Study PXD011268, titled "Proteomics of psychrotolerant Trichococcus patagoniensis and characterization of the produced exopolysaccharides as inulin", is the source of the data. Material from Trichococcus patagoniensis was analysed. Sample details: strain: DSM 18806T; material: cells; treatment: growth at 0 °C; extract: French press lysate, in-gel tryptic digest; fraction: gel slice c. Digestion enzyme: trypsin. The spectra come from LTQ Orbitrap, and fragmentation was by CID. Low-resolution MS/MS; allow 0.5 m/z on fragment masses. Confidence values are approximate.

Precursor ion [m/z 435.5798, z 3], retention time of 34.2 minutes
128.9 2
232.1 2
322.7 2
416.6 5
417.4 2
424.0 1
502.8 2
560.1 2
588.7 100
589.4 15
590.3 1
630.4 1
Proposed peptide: GAGDNFILEKLK (probable, 90%)
Mods: none
Elemental formula: C59H97N15O18
Theoretical neutral mass: 1303.7136 Da
Mass error: +3.0 ppm
Matched intensity: 78%
Cleavages seen: 2 of 11
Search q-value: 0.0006
Observed mass: 1303.718 Da
Interpreted peaks:
- y10²⁺, 588.7
- y11³⁺, 416.6